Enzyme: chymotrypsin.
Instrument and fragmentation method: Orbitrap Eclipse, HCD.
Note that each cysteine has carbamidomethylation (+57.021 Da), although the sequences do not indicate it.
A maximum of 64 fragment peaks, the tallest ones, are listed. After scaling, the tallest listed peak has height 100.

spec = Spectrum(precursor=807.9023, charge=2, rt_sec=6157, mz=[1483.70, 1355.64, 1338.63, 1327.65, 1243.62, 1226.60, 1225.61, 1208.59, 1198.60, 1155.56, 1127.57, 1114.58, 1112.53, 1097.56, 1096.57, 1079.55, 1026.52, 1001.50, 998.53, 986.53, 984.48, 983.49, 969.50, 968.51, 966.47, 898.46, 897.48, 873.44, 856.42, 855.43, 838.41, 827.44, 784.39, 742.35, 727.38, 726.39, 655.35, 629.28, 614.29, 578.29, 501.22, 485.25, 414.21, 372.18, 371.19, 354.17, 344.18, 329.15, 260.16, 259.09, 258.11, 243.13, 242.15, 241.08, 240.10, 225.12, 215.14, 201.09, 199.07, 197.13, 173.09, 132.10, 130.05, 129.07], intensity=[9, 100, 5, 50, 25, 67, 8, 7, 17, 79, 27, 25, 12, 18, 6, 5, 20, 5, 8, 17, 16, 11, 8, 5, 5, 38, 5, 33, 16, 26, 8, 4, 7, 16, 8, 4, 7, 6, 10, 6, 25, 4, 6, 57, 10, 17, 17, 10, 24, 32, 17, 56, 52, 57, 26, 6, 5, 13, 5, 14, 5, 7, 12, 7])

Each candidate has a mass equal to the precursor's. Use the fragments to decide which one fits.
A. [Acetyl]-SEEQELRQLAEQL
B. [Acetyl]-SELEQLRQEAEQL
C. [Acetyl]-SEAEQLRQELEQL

Best fit: B
Series b and y, matched ions: 10 for A, 19 for B and 10 for C.

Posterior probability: 99%
Assignments: b1 at 130.05 | y1 at 132.10 | internal-EA-CO at 173.09 | internal-EA at 201.09 | internal-EQ-H2O at 240.10 | b2-H2O at 241.08 | y2-H2O at 242.15 | y2-NH3 at 243.13 | internal-EQ at 258.11 | b2 at 259.09 | y2 at 260.16 | internal-QEA at 329.15 | a3 at 344.18 | b3-H2O at 354.17 | y3-H2O at 371.19 | b3 at 372.18 | internal-RQE at 414.21 | y8-NH3^2 at 485.25 | b4 at 501.22 | b9^2 at 578.29 | b5 at 629.28 | b6 at 742.35 | y7-H2O at 855.43 | y7-NH3 at 856.42 | y7 at 873.44 | b7 at 898.46 | y8-H2O at 968.51 | y8-NH3 at 969.50 | y8 at 986.53 | a8 at 998.53 | b8 at 1026.52 | y9-H2O at 1096.57 | y9-NH3 at 1097.56 | y9 at 1114.58 | a9 at 1127.57 | b9 at 1155.56 | a10 at 1198.60 | b10-H2O at 1208.59 | y10-H2O at 1225.61 | b10 at 1226.60 | y10 at 1243.62 | a11 at 1327.65 | b11-NH3 at 1338.63 | b11 at 1355.64 | b12 at 1483.70